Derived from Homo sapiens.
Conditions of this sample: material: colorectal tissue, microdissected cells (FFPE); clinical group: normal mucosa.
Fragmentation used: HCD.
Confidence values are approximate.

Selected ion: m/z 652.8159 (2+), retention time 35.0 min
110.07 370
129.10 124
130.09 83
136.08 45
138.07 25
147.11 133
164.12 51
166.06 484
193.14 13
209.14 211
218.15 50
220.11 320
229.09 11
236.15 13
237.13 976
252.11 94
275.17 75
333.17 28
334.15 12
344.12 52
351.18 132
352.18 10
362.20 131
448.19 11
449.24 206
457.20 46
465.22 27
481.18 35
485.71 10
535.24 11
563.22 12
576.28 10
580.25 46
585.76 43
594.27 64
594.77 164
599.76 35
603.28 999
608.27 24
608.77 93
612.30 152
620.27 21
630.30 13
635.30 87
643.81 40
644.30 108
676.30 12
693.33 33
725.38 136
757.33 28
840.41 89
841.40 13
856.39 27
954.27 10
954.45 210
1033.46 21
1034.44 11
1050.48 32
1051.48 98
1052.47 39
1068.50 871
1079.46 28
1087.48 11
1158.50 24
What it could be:
1. VHNNDLYSSGAK (prob. 99%)
PTMs: none | Elemental formula: C55H85N17O20 | Calculated monoisotopic mass: 1303.6157 Da | Bond coverage: 11 of 11 | Protein: Mucin-2 (MUC2, Q02817) | Taxon: Homo sapiens | Precursor neutral mass: 1303.617 Da | Order taken from the database: none
Fragment matches: 147.11 (y1), 218.15 (y2), 275.17 (y3), 362.20 (y4), 449.24 (y5), 612.30 (y6), 725.38 (y7), 840.41 (y8), 954.45 (y9), 1068.50 (y10), 603.28 (y11++), 237.13 (b2), 351.18 (b3), 465.22 (b4), 580.25 (b5), 693.33 (b6), 856.39 (b7), 1087.48 (b10), 129.10 (y1-H2O), 130.09 (y1-NH3), 1050.48 (y10-H2O), 1051.48 (y10-NH3), 594.27 (y11-H2O++), 594.77 (y11-NH3++), 333.17 (b3-H2O), 334.15 (b3-NH3), 563.22 (b5-NH3), 676.30 (b6-NH3), 535.24 (b10-H2O++), 209.14 (a2), 643.81 (precursor-H2O++), 644.30 (precursor-NH3++), 229.09 (NN internal), 252.11 (HN internal), 344.12 (NND internal), 457.20 (NNDL internal), 481.18 (HNND internal), 110.07 (immonium H), 136.08 (immonium Y)